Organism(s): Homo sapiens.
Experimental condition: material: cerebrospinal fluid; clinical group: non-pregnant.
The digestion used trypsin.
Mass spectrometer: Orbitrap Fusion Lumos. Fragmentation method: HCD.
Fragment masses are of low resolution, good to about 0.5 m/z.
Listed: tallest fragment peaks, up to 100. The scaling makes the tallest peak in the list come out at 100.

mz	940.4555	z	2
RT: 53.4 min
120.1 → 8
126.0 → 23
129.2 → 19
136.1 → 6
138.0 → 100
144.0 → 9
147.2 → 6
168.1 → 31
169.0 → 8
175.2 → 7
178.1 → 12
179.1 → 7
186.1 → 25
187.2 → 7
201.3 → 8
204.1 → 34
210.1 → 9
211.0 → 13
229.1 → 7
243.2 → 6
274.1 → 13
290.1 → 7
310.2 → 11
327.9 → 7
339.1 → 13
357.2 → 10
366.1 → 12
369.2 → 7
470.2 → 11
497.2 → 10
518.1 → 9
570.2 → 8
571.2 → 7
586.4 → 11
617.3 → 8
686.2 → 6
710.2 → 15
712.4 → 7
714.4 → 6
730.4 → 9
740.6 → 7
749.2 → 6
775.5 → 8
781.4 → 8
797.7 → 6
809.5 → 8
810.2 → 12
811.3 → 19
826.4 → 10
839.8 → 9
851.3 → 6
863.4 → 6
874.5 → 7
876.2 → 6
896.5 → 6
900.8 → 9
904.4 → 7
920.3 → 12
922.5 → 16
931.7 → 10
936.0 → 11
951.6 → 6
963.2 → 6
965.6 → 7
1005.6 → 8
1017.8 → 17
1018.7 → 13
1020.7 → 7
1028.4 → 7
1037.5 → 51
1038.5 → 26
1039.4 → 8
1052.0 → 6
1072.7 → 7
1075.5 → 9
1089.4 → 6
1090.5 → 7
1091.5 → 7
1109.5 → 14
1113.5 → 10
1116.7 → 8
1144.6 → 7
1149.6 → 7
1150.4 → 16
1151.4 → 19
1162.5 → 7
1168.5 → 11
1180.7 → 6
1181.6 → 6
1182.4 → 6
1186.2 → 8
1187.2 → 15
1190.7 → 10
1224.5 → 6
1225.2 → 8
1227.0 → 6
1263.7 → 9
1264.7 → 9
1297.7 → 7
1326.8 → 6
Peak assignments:
ion	m/z
y1	175.2
y6	714.4
y7	811.3
y9	1037.5
y10	1150.4
y11	1263.7
b2	290.1
b4	518.1
b5	617.3
b6	730.4
b6-H2O	712.4
b7-NH3	826.4
b10-NH3	1149.6
b8-H2O or y8-H2O	922.5
precursor-H2O++	931.7
y9 iso1	1038.5
y11 iso1	1264.7
Match: C[+57.0215]Q[+0.9840]LDVLLPEPNC[+57.0215]PAPR
How sure: probable
Modified residues: carbamidomethylation on C1, deamidation on Q2 and carbamidomethylation on C12; Precursor error: -0.2 ppm; Bond coverage: 8 of 15; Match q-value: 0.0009; Observed mass: 1878.896 Da; Order taken from the database: C1-Q2, L3-D4, P8-E9, N11-P15